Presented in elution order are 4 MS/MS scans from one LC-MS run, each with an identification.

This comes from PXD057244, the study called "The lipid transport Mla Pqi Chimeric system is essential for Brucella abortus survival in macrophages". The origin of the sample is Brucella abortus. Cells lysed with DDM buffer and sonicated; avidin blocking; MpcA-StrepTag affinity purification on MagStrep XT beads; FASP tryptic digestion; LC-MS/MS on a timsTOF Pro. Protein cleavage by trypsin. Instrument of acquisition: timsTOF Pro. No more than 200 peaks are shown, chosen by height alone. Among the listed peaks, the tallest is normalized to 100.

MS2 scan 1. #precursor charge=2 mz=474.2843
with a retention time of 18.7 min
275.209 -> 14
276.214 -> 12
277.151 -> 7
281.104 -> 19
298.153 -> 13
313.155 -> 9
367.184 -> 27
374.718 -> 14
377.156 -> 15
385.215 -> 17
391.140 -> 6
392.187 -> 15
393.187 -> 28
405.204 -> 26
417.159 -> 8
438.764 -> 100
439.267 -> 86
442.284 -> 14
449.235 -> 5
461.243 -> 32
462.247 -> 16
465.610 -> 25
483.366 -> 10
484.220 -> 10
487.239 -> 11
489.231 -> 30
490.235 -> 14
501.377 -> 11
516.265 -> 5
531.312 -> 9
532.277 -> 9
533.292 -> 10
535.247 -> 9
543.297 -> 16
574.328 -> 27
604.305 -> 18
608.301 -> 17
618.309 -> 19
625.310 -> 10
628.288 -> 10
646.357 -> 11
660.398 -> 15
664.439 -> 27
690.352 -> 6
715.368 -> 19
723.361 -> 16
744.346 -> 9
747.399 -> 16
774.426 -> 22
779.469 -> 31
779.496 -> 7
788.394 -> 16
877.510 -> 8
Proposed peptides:
#1 APDYLLKK (99%)
Modifications: none | Formula: C45H74N10O12 | Calculated mass: 946.5488 Da | Source protein: Dehydratase, IlvD/Edd family (BruAb2_0293, Q579F7) | Residues: 473-480 | Order not fixed by the main ion series: none
Fragment ions:
- 275.209: y2
- 501.377: y4
- 664.439: y5
- 779.469: y6
- 438.764: y7^2
- 483.366: y4-18
- 439.267: y7^2 13C

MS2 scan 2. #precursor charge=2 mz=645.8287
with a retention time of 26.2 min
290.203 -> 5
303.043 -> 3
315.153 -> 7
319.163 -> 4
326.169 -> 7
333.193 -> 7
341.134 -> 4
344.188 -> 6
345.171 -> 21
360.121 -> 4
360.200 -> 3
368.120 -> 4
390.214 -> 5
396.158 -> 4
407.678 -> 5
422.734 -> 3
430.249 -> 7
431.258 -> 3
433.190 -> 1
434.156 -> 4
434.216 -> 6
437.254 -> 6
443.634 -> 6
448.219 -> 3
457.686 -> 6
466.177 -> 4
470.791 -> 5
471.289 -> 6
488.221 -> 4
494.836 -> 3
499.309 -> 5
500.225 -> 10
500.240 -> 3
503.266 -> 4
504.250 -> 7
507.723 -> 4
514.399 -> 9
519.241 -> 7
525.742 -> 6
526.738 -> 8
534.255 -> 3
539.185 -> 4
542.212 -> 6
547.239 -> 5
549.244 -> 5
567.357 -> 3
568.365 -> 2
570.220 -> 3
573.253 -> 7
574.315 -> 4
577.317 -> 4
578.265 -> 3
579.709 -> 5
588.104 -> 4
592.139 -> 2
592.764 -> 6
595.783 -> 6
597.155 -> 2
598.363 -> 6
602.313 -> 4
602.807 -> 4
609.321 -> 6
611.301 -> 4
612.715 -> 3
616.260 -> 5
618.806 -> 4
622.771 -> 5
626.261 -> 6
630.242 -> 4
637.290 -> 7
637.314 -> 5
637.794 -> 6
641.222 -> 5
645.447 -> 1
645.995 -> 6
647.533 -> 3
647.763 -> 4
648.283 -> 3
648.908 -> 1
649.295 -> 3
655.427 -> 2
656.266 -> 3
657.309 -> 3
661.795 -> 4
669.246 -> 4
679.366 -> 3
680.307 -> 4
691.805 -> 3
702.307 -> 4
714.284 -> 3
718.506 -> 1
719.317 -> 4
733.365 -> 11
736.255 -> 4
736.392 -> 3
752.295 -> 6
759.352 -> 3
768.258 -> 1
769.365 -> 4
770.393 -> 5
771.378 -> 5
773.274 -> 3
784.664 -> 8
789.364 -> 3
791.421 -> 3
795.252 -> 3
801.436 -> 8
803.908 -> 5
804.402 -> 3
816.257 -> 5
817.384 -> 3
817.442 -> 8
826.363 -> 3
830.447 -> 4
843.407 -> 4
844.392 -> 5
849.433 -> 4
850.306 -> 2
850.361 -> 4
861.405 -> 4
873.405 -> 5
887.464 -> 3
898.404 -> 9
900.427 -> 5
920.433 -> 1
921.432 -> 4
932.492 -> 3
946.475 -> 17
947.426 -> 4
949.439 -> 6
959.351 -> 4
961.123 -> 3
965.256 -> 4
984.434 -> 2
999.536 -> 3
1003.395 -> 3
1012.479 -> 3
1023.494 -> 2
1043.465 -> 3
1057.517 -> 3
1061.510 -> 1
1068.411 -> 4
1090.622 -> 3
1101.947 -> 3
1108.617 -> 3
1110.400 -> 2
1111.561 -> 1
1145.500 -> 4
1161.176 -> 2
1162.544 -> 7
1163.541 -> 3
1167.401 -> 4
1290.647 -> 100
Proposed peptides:
#1 KTDPGQSFPWK (90%)
Modifications: none | Formula: C60H87N15O17 | Calculated mass: 1289.6404 Da | Source protein: N-acetylmuramoyl-L-alanine amidase (BruAb1_1439, Q57C65) | Residues: 163-173 | Order not fixed by the main ion series: G5-S7, W10-K11
Fragment ions:
- 333.193: y2
- 430.249: y3
- 577.317: y4
- 849.433: y7
- 946.475: y8
- 1061.510: y9
- 1162.544: y10
- 345.171: b3
- 861.405: b8
- 843.407: b8-18
- 844.392: b8-17
- 637.314: parent-17^2
- 1290.647: parent
- 1163.541: y10 13C

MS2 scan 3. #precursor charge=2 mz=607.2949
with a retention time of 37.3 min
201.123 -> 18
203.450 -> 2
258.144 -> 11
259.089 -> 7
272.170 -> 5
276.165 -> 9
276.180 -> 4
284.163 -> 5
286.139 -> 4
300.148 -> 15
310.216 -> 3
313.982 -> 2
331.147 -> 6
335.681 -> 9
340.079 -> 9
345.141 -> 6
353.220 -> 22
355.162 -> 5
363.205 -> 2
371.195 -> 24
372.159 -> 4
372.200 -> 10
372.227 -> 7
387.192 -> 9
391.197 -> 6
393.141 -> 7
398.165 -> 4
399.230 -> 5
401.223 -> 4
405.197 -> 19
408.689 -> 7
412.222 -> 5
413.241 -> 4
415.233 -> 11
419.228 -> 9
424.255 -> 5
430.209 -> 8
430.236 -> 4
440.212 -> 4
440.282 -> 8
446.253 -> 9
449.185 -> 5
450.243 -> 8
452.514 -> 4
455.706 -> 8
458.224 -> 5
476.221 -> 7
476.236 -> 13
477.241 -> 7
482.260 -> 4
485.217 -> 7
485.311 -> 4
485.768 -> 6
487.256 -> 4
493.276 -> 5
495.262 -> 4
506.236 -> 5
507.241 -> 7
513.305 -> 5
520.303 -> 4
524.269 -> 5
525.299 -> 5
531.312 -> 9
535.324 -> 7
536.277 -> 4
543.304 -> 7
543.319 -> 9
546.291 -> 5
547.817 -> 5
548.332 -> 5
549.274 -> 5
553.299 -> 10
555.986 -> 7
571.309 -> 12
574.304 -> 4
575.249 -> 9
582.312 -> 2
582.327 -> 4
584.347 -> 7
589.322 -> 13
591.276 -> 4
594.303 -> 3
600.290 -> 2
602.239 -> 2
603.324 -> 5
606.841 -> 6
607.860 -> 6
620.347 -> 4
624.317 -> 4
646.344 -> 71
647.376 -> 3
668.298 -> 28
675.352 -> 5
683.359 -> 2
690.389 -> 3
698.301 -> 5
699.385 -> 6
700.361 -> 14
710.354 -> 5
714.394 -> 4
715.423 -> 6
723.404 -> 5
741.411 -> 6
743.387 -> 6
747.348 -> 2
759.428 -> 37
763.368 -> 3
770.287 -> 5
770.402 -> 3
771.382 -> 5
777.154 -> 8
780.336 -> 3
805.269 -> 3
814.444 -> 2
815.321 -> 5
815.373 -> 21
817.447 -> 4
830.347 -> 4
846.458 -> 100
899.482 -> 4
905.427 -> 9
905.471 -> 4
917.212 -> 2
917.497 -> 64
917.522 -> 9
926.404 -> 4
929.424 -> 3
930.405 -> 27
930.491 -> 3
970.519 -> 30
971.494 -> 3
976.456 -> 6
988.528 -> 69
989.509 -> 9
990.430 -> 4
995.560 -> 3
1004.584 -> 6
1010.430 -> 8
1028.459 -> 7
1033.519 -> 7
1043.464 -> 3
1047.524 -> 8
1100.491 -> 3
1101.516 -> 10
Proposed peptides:
#1 LGLDFYNDTR (90%)
Modifications: none | Formula: C54H80N14O18 | Calculated mass: 1212.5775 Da | Source protein: ABC transporter, ATP-binding/permease protein (BruAb2_0990, Q576R5) | Residues: 121-130 | Order not fixed by the main ion series: G2-L3, Y6-N7, T9-R10
Fragment ions:
- 276.165: y2
- 391.197: y3
- 668.298: y5
- 815.373: y6
- 930.405: y7
- 1100.491: y9
- 399.230: b4
- 546.291: b5

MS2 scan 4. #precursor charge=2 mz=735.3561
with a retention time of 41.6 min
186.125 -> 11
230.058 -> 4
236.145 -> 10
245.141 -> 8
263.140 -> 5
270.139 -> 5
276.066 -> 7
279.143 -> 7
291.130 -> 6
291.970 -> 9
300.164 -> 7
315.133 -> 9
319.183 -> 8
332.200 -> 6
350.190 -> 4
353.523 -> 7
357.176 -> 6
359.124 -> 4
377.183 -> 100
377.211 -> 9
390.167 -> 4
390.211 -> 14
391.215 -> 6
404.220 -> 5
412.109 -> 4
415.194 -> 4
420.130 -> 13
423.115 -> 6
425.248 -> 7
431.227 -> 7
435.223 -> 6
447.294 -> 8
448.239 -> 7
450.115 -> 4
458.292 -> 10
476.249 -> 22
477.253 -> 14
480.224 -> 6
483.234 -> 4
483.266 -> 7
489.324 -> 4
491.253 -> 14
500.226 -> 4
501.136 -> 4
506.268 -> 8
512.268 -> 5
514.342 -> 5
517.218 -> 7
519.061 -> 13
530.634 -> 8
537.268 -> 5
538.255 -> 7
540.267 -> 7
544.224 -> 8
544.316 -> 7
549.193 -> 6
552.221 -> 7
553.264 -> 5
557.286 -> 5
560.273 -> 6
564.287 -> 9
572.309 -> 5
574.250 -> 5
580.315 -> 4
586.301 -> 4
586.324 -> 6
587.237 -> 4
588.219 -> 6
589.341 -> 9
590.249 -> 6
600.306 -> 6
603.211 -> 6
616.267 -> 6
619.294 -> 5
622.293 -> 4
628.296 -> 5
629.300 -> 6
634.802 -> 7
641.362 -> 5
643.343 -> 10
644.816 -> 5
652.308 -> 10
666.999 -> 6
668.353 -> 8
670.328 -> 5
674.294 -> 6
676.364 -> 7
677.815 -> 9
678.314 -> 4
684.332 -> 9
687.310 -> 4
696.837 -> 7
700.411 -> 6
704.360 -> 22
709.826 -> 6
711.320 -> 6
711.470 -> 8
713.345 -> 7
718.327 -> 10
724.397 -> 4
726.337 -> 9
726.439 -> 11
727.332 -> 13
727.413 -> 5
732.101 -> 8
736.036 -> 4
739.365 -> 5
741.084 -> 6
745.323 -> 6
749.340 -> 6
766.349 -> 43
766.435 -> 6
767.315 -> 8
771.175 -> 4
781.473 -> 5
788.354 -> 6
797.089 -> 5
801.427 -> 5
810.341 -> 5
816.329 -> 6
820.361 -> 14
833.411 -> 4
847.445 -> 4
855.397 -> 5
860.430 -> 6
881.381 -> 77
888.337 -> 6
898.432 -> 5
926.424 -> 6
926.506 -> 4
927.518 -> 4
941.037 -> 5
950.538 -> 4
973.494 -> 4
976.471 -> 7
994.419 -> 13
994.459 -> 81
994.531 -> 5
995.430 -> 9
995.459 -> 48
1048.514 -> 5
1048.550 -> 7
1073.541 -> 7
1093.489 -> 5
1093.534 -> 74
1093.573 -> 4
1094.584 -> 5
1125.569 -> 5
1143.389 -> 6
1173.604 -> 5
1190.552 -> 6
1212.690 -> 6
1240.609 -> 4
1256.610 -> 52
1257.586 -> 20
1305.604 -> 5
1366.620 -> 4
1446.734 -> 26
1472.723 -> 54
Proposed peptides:
#1 NVYVLDGGFDGWK (99%)
Modifications: none | Formula: C69H96N16O20 | Calculated mass: 1468.6987 Da | Source protein: 3-mercaptopyruvate sulfurtransferase (BruAb1_1060, Q57D76) | Residues: 116-128 | Order not fixed by the main ion series: N1-V2, F9-D10, G11-K13
Fragment ions:
- 390.211: y3
- 652.308: y5
- 766.349: y7
- 881.381: y8
- 994.459: y9
- 1093.534: y10
- 1256.610: y11
- 377.183: b3
- 476.249: b4
- 589.341: b5
- 704.360: b6
- 749.340: y7-17
- 976.471: y9-18
- 538.255: y10-18^2
- 572.309: b5-17
- 1305.604: b12-18
- 186.125: a2
- 676.364: a6
- 726.337: parent-18^2
- 263.140: internal-VY
- 491.253: internal-YVLD
- 391.215: y3 13C
- 477.253: b4 13C
- 995.459: y9 13C